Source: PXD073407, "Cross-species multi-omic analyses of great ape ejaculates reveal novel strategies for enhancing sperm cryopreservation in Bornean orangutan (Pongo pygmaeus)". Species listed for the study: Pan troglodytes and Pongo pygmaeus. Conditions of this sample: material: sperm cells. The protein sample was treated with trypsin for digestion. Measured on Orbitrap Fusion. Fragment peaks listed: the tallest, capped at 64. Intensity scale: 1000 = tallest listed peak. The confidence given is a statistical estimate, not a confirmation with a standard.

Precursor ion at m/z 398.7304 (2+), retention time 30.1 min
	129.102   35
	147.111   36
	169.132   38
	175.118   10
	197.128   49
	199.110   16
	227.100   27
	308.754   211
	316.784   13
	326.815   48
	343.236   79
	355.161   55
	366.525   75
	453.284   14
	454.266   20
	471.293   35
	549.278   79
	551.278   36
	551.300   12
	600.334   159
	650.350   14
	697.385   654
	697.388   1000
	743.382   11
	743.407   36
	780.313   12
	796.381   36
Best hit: VPEQPVK
Conf.: near certain
Mods: none | Intensity explained: 56% | Cleavages seen: 6 of 6 | From protein: AKAP3 isoform 1 (AKAP3, A0A6D2XEQ1) | Observed mass: 795.446 Da | Order taken from the database: none
Marked peaks:
- 129.102: y1-H2O
- 147.111: y1
- 169.132: a2
- 197.128: b2
- 343.236: y3
- 355.161: int PEQ
- 453.284: y4-H2O
- 454.266: y4-NH3
- 471.293: y4
- 551.278: b5
- 600.334: y5
- 650.350: b6
- 697.388: y6